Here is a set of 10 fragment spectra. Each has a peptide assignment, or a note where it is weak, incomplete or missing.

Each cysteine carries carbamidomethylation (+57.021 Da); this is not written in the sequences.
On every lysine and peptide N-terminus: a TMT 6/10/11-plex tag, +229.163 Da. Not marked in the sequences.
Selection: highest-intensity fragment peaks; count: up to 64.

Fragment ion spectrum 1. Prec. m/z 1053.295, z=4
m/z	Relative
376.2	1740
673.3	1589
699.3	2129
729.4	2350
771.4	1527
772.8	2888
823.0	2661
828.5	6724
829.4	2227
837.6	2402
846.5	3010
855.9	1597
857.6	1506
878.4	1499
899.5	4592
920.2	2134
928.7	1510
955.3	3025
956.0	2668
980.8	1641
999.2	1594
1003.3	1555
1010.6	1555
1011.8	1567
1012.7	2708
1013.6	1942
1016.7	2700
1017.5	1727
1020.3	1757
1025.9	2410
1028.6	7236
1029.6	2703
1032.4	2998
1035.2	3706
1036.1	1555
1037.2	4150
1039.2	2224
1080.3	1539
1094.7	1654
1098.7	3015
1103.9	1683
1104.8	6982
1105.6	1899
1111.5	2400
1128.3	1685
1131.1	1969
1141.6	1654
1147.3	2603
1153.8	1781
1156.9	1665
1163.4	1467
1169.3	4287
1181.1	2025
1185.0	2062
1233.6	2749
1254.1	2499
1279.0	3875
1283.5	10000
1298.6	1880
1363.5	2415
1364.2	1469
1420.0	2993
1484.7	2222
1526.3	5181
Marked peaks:
376.2: y1 +K
771.4: y4 +FM[Oxidation]T
828.5: y5 +G
899.5: y6 +A
1028.6: y7 +E
1141.6: y8 +I
1484.7: y11 +IET
823.0: y12^2+ +C
673.3: b8^2+
729.4: b9^2+ +L
846.5: b11^2+ +SF
920.2: b12^2+ +F
1012.7: b14^2+ +AN
1104.8: b16^2+ +AL
1169.3: b17^2+ +E
1233.6: b18^2+ +E
1283.5: b19^2+ +V
1363.5: b20^2+ +C
1420.0: b21^2+ +I
1010.6: y7-18
1039.2: b15-18^2+
829.4: y5 isotope
1029.6: y7 isotope
Proposed peptide: AKLDNNTELSFFANALEEVCIETIEAGFM[Oxidation]TK selected as M+1 (99%)
Share of listed intensity explained: 46%
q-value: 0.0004

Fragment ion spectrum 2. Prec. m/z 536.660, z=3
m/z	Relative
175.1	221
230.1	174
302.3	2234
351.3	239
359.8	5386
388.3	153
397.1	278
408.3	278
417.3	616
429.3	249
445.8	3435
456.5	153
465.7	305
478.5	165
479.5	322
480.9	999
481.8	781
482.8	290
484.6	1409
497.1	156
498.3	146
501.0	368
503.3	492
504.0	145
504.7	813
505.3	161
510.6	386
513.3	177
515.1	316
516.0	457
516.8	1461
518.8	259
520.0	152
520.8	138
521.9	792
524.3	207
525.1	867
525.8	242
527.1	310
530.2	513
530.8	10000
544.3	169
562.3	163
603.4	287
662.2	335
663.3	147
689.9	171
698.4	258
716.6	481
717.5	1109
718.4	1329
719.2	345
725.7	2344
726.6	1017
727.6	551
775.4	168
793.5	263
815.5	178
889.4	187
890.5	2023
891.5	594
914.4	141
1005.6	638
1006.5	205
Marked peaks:
175.1: y1 +R
603.4: y3 +AK
302.3: y3^2+
718.4: y4 +D
359.8: y4^2+
417.3: y5^2+ +N[Deamidated]
890.5: b4
445.8: b4^2+
1005.6: b5 +D
503.3: b5^2+
717.5: b7^2+ +AK
530.8: precursor-18^3+
719.2: y4 isotope
891.5: b4 isotope
1006.5: b5 isotope
Proposed peptide: KTSN[Deamidated]DAKR (90%)
Share of listed intensity explained: 59%
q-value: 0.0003

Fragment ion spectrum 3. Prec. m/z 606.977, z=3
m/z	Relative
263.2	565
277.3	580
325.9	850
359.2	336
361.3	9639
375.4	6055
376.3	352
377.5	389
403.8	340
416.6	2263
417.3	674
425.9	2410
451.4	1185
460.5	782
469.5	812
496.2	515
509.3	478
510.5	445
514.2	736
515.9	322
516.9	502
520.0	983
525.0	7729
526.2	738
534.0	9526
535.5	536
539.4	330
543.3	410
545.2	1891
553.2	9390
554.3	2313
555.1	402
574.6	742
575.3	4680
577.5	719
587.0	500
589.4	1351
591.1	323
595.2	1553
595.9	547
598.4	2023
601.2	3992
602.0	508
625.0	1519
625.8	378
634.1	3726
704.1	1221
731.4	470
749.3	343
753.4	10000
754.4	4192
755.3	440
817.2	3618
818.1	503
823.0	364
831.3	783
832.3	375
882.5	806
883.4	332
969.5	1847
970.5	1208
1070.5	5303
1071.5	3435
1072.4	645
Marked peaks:
753.4: y7
882.5: y8 +E
969.5: y9 +S
1070.5: y10 +T
634.1: y12^2+ +PV
359.2: b1 +E
553.2: b3 +GH
277.3: b3^2+
325.9: b4^2+ +P
375.4: b5^2+ +V
425.9: b6^2+ +T
469.5: b7^2+ +S
534.0: b8^2+ +E
704.1: b11^2+ +PSR
817.2: b13^2+ +PE
545.2: b13^3+
625.0: y12-18^2+
525.0: b8-18^2+
601.2: precursor-18^3+
554.3: b3 isotope
754.4: y7 isotope
883.4: y8 isotope
970.5: y9 isotope
1071.5: y10 isotope
Proposed peptide: EGHPVTSEPSRPEPA (99%)
Share of listed intensity explained: 68%
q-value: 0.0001
Termini: one end was not made by the enzyme

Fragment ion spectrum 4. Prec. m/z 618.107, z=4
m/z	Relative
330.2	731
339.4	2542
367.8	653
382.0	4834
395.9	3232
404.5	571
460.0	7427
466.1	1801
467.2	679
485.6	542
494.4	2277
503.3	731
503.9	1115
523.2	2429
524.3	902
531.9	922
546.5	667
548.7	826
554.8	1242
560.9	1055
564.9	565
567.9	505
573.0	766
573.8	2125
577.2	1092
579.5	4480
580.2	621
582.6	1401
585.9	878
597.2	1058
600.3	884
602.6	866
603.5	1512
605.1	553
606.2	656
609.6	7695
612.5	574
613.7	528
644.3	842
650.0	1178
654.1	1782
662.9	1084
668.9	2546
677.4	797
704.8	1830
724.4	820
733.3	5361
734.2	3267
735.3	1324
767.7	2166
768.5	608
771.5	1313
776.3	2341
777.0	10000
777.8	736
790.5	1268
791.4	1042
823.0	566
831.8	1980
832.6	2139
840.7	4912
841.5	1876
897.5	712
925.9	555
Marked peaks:
367.8: y4^2+
603.5: y6^2+ +NK
704.8: y8^2+ +TT
733.3: y9^2+ +G
776.3: y10^2+ +S
840.7: y11^2+ +Q
668.9: y15^3+
466.1: b2 +VH
677.4: b5 +GPG
339.4: b5^2+
790.5: b6 +I
395.9: b6^2+
460.0: b7^2+ +Q
503.3: b8^2+ +S
531.9: b9^2+ +G
582.6: b10^2+ +T
579.5: b13^3+ +TNK
523.2: y2 or b3
467.2: b2 isotope
Proposed peptide: VHGPGIQSGTTNKPNKF (99%)
Share of listed intensity explained: 41%
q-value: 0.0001
Termini: one end was not made by the enzyme

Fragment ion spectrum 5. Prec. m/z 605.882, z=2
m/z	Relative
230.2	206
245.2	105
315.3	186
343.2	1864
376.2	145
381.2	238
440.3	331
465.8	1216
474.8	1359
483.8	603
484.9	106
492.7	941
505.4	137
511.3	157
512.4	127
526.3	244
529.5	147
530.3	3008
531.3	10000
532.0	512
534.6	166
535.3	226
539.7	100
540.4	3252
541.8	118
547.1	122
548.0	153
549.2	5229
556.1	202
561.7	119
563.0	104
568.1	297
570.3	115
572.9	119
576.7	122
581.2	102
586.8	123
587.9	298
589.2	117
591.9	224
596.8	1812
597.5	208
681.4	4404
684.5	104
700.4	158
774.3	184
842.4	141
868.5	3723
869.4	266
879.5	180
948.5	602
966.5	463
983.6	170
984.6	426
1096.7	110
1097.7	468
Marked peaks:
245.2: y2 +LL
530.3: y5 +PTS
868.5: y9
343.2: b1 +L
440.3: b2 +P
681.4: b5 +AGL
879.5: b7 +PT
966.5: b8 +S
948.5: b8-18
540.4: a4
596.8: precursor-18^2+
869.4: y9 isotope
Proposed peptide: LPAGLPTSLL (99%)
Share of listed intensity explained: 43%
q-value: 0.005
Termini: one end was not made by the enzyme

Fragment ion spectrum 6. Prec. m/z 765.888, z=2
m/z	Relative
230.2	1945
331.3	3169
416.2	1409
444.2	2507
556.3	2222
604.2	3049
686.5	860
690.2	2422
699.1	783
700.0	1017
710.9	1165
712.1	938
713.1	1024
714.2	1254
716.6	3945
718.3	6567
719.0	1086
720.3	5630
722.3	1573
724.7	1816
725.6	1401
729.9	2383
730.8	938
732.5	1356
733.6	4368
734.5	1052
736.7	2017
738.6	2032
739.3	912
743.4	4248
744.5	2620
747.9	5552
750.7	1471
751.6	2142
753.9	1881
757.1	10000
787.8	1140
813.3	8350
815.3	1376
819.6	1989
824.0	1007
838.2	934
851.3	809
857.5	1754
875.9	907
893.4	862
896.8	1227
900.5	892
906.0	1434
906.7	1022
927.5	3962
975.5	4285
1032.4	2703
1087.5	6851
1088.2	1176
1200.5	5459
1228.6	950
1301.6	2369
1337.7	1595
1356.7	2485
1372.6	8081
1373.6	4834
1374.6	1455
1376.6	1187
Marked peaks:
556.3: y5
716.6: y6 +C
813.3: y7 +P
927.5: y8 +N
1087.5: y9 +C
1200.5: y10 +I
331.3: b1 +T
444.2: b2 +I
604.2: b3 +C
718.3: b4 +N
815.3: b5 +P
975.5: b6 +C
1032.4: b7 +G
1228.6: b9 +PV
1356.7: b10 +Q
699.1: y6-17
416.2: a2
757.1: precursor-18^2+
Proposed peptide: TICNPCGPVQR (99%)
Share of listed intensity explained: 44%
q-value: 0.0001
Termini: one end was not made by the enzyme

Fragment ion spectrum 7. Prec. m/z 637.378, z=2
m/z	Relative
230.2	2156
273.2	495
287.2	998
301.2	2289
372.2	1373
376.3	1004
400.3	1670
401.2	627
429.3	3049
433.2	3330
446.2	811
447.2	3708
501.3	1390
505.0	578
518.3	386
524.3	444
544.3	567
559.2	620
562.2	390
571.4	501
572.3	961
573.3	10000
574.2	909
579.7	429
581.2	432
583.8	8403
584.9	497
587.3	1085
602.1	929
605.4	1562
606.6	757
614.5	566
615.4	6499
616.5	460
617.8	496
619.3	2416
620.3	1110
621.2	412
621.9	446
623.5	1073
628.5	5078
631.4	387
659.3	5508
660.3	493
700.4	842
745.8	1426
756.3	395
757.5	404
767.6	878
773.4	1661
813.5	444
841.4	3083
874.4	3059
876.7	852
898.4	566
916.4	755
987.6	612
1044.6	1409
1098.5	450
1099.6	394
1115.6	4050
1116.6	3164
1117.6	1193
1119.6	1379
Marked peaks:
376.3: y1 +K
433.2: y2 +G
562.2: y3 +E
659.3: y4 +P
773.4: y5 +N
874.4: y6 +T
987.6: y7 +I
287.2: b1 +G
400.3: b2 +I
501.3: b3 +T
615.4: b4 +N
841.4: b6 +PE
898.4: b7 +G
544.3: y3-18
756.3: y5-17
372.2: a2
587.3: a4
813.5: a6
628.5: precursor-18^2+
401.2: b2 isotope
616.5: b4 isotope
660.3: y4 isotope
Proposed peptide: GITNPEGK (99%)
Share of listed intensity explained: 39%
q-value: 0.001
Termini: one end was not made by the enzyme

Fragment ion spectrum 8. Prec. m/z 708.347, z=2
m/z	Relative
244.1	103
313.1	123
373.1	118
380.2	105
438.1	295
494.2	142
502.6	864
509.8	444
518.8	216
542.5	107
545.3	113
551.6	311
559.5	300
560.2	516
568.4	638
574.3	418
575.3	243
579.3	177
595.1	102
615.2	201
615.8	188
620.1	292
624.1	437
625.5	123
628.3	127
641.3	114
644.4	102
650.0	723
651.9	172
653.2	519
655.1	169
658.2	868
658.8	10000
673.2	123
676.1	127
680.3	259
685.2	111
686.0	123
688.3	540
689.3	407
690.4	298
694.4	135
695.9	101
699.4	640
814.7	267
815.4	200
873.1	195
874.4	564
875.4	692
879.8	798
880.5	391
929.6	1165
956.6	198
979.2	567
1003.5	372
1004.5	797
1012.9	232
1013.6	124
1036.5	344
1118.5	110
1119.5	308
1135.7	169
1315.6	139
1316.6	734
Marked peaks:
1036.5: b7
699.4: precursor-18^2+
Proposed peptide: TEDQFSVVDF (60%)

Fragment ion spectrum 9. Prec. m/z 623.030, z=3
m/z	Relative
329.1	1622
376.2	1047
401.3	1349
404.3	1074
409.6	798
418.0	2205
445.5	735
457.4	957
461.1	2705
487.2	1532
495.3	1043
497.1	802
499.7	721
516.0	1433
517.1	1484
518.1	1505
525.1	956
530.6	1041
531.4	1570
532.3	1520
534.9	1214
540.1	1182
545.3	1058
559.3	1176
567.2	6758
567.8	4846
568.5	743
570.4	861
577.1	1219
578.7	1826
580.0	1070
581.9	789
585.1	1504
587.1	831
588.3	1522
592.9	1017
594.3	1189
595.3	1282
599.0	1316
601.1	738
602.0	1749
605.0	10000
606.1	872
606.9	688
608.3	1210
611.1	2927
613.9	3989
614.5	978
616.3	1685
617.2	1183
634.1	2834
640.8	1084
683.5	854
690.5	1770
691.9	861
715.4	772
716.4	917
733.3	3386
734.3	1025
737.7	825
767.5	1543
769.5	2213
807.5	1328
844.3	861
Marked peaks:
329.1: y3 +GPR
487.2: y5 +GT
634.1: y6 +F
733.3: y7 +V
530.6: y10^2+ +INV
580.0: y11^2+ +V
457.4: b3 +AGV
807.5: b7
567.2: b10^2+ +INV
690.5: b12^2+ +VF
769.5: b14^2+ +GT
715.4: y7-18
734.3: y7 isotope
Proposed peptide: AGVPPGVINVVFGTGPR selected as M+1 (99%)
Share of listed intensity explained: 25%
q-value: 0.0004

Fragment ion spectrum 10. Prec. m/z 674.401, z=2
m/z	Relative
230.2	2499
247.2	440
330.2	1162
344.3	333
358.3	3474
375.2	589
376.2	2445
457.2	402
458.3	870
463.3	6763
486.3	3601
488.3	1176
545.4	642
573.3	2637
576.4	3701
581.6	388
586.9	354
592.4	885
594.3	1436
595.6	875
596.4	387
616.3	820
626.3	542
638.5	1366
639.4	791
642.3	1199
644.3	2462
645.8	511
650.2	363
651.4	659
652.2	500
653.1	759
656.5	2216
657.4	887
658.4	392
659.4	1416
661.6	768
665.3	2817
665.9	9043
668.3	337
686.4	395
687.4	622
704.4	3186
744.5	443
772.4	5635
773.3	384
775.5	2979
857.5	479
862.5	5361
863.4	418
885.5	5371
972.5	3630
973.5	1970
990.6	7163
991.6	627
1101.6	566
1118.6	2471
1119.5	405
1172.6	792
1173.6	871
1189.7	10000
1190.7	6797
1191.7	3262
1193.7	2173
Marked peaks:
376.2: y1 +K
463.3: y2 +S
576.4: y3 +I
704.4: y4 +Q
775.5: y5 +A
862.5: y6 +S
990.6: y7 +Q
358.3: b1 +Q
486.3: b2 +Q
573.3: b3 +S
644.3: b4 +A
772.4: b5 +Q
885.5: b6 +I
972.5: b7 +S
686.4: y4-18
687.4: y4-17
626.3: b4-18
330.2: a1
458.3: a2
545.4: a3
616.3: a4
744.5: a5
857.5: a6
665.3: precursor-18^2+
773.3: b5 isotope
863.4: y6 isotope
991.6: y7 isotope
Proposed peptide: QQSAQISK (99%)
Share of listed intensity explained: 53%
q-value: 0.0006
Termini: one end was not made by the enzyme

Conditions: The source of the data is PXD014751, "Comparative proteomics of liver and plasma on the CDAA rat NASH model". Organism: Rattus norvegicus. Sample conditions: strain: Han Wistar (RjHan:WI); time: 12 weeks on diet; diet: CDAA and CSAA animals mixed in one TMT plex. Proteolytic enzyme: trypsin. MS2 spectra: CID, acquired on Orbitrap Fusion Lumos. MS2 resolution: low (0.5 m/z tolerance).